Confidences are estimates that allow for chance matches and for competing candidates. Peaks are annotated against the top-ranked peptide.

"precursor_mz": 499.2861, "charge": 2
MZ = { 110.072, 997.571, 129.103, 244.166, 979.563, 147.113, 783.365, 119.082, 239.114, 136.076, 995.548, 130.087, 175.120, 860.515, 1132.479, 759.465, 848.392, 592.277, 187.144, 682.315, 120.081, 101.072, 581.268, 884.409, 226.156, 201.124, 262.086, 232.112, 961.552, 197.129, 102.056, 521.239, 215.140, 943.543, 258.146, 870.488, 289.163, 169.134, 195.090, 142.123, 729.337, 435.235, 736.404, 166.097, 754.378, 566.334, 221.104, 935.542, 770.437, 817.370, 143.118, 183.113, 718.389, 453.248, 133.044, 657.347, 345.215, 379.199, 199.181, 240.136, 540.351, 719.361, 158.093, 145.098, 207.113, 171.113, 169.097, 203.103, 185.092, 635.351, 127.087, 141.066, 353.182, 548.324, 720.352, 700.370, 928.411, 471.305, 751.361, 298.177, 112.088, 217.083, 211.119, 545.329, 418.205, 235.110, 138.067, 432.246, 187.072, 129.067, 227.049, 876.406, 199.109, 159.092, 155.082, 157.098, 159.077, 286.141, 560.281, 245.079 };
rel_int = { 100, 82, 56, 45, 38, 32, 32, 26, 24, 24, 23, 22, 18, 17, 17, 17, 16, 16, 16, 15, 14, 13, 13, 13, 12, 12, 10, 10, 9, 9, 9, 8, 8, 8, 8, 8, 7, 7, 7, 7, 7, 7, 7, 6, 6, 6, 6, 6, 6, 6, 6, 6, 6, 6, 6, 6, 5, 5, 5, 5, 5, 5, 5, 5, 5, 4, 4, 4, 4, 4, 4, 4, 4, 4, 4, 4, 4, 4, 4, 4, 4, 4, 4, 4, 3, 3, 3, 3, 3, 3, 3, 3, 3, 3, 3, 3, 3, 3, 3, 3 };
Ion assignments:
y1: 147.113
y2: 244.166
y3: 345.215
y4: 432.246
y5: 545.329
y7: 759.465
y8: 860.515
b2: 239.114
b4: 453.248
b5: 566.334
y1-18: 129.103
y1-17: 130.087
y2-18: 226.156
b2-18: 221.104
b4-18: 435.235
b5-18: 548.324
b6-18: 635.351
b7-18: 736.404
a2: 211.119
parent: 997.571
internal STP: 286.141
immonium H: 110.072
Ranking:
* HTTIISTPK (confidence 0.99)
PTMs: none; Theoretical neutral mass: 996.5604 Da; Matched intensity: 42%; Observed mass: 996.558 Da; Residues the ladder does not order: T3-I4

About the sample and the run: The sample comes from Trypanosoma brucei. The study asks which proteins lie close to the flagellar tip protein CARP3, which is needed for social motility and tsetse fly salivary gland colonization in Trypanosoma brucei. Recorded for this sample: material: cells; time: bloodstream form. Proteins were digested with trypsin. The peptides were measured on Q Exactive. Note that fragments of known charge are reported as if singly charged.